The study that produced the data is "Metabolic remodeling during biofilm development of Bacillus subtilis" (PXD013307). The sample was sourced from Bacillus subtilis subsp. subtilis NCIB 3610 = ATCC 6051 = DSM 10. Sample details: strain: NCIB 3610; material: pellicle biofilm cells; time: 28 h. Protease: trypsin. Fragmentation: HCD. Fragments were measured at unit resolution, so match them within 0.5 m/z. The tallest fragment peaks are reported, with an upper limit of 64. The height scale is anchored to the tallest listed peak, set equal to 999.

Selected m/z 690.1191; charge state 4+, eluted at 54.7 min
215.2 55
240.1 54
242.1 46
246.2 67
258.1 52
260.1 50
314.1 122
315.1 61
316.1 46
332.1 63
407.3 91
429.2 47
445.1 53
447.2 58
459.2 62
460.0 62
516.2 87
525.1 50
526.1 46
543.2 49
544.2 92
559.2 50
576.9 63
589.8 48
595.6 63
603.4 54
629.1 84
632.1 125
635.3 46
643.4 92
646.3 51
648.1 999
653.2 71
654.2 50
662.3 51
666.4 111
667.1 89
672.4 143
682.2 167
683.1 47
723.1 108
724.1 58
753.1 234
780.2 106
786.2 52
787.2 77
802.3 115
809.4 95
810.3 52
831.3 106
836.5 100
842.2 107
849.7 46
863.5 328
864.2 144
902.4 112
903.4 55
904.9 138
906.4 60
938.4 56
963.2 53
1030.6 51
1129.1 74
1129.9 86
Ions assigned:
  246.2 y2 +VK
  902.4 y8
  1030.6 y9 +K
  516.2 y9^2
  904.9 y16^2
  682.2 y18^3 +VH
  753.1 y20^3 +PD
  863.5 y23^3 +PSM(ox)
  407.3 b8^2
  544.2 b10^2 +HH
  240.1 a3
  903.4 y8 M+1
Putative peptide: AVPSM(ox)PDVHHVSLDLLKDEVAELVK, probability 99%
Mods: oxidation on M5
Calculated monoisotopic mass: 2756.4419 Da
Precursor mass error: +2.0 ppm
Intensity explained: 24%
Cleavages seen: 9 of 24
Protein: Delta-aminolevulinic acid dehydratase (hemB, P30950)
Species: Bacillus subtilis